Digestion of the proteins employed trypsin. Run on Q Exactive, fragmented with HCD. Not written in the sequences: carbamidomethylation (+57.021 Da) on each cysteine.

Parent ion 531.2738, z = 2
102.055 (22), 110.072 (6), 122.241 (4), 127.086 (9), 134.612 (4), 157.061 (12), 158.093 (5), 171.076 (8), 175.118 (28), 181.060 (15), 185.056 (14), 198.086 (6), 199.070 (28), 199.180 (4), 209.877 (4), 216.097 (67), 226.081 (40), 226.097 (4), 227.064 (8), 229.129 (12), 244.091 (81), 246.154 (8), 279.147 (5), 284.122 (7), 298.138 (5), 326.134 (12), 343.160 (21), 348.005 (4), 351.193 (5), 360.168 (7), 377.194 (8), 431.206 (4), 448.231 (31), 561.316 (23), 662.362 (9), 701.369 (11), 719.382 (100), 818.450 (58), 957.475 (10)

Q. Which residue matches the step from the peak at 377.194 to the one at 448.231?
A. Observed 71.037, residue mass 71.037, matched to alanine (A).

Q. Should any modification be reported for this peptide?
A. No modifications to list.

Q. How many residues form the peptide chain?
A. The peptide is 10 residues long.

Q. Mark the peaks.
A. {"immonium E": 102.055, "y1-NH3": 158.093, "y1": 175.118, "a2": 216.097, "b2-H2O": 226.081, "b2-NH3": 227.064, "y2-NH3": 229.129, "b2": 244.091, "y2": 246.154, "b3-NH3": 326.134, "b3": 343.160, "y7-H2O++": 351.193, "y3-NH3": 360.168, "y3": 377.194, "y4-NH3": 431.206, "y4": 448.231, "y5": 561.316, "y6": 662.362, "y7-H2O": 701.369, "y7": 719.382, "y8": 818.450}

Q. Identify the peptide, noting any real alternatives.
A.
  NEVGTIAMAR [0.99]

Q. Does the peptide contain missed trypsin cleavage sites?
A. The peptide contains none.

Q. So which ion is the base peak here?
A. Ion y7 is the peak at m/z 719.382: the last 7 residues (GTIAMAR), charge 1+.

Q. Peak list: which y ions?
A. y1, y2, y3, y4, y5, y6, y7 and y8.